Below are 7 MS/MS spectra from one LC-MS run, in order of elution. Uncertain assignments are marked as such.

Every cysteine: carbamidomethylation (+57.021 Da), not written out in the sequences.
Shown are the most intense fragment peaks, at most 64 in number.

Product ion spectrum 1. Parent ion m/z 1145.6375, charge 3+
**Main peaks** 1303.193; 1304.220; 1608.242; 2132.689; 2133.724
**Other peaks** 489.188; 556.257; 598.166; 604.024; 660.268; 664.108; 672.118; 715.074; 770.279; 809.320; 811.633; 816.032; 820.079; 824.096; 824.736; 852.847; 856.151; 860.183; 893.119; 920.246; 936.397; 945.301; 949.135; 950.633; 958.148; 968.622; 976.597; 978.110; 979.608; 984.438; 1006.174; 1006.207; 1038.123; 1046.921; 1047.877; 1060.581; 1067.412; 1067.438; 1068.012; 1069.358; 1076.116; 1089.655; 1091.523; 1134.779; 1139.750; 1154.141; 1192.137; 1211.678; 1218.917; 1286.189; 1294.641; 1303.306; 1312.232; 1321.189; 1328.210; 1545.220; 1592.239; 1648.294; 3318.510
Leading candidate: none found

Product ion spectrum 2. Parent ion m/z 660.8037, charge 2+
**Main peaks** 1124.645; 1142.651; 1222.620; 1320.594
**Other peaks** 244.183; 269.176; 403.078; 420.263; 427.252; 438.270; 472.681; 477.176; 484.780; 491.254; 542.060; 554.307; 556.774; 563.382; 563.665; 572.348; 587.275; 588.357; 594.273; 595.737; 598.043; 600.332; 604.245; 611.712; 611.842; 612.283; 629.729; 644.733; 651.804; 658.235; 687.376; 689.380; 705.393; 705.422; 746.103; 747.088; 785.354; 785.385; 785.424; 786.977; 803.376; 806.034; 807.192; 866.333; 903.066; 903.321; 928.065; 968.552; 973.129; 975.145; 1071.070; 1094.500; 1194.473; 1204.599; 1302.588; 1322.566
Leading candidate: unidentified

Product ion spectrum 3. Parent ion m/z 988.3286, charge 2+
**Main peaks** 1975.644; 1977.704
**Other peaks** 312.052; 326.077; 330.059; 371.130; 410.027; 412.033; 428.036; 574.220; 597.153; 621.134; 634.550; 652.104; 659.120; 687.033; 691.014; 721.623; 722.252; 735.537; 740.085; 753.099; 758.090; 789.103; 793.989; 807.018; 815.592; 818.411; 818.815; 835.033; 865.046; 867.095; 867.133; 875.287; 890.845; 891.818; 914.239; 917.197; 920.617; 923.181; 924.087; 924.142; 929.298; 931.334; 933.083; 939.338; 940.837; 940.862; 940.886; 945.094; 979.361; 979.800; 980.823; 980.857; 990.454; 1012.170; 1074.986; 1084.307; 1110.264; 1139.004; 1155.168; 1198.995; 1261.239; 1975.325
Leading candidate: unassigned

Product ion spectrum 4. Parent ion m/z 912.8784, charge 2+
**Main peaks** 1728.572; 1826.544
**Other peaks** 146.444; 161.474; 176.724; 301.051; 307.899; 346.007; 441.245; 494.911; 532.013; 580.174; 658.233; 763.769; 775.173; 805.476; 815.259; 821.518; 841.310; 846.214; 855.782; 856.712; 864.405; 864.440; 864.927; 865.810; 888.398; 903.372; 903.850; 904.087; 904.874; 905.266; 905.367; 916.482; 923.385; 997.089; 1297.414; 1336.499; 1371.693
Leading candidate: unassigned

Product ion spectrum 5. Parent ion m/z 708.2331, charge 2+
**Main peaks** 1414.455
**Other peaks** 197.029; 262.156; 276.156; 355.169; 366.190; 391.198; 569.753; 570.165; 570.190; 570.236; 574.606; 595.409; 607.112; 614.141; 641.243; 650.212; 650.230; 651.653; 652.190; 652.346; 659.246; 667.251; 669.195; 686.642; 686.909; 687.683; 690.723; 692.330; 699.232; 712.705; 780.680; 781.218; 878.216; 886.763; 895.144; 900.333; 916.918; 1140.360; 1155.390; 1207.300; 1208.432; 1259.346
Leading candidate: no reliable match

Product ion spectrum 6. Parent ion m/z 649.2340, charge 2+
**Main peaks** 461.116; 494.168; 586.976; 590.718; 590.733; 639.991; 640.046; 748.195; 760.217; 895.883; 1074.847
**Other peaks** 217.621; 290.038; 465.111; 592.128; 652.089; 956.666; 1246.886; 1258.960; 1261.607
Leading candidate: unknown

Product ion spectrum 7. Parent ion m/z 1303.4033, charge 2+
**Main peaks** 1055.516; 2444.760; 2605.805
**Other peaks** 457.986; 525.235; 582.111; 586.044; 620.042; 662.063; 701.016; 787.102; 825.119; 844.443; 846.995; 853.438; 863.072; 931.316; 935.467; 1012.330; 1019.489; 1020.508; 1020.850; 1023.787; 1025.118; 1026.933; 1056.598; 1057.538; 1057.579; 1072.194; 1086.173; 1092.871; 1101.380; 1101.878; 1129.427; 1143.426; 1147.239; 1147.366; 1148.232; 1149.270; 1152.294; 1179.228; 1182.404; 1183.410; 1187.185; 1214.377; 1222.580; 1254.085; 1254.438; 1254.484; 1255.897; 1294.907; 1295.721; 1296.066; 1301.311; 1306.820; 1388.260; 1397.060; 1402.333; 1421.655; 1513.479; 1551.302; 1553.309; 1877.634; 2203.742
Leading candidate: unassigned

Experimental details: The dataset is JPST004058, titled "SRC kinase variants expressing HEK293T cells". Organism: Homo sapiens. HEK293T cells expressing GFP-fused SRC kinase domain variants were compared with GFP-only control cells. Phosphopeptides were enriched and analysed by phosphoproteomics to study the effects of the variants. Digestion of the proteins employed trypsin.